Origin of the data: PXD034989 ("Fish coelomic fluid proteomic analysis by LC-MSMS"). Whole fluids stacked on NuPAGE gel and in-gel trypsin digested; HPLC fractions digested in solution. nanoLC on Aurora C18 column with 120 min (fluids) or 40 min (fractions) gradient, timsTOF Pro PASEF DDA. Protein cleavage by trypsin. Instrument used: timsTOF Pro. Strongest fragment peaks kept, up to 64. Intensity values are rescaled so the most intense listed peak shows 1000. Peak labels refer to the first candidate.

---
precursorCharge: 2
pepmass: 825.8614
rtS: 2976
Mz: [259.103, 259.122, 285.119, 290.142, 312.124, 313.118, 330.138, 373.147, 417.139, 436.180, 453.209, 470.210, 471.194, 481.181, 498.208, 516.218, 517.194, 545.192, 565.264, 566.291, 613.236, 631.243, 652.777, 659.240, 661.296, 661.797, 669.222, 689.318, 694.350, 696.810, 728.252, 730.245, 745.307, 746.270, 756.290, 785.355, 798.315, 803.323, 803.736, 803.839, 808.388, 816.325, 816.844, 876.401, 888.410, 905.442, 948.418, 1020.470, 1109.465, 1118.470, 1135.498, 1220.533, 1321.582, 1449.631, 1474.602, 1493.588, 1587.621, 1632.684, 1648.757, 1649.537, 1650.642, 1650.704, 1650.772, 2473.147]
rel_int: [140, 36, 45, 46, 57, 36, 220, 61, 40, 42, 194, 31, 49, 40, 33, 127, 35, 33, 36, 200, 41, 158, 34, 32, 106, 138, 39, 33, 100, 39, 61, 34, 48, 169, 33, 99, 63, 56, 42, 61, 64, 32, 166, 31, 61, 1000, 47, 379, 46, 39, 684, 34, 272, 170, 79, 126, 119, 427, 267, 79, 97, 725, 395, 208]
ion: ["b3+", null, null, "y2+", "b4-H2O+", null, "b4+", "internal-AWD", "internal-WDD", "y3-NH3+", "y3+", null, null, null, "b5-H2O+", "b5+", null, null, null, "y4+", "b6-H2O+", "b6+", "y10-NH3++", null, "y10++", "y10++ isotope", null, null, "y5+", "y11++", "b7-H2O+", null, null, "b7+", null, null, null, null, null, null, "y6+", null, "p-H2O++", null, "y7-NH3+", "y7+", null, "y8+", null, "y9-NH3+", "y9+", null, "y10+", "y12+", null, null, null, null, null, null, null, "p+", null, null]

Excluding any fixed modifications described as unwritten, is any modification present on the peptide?
No, none to report.

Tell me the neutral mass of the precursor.
The neutral mass is 1649.708 Da, from (m/z − 1.00728) × 2.

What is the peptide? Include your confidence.
SNGAWDDPNQLYDR 99%

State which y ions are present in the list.
y2, y3, y4, y5, y6, y7, y8, y9, y10, y11 and y12.

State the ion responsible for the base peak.
Peak m/z 905.442 -> y7+: the last 7 residues (PNQLYDR), charge 1+.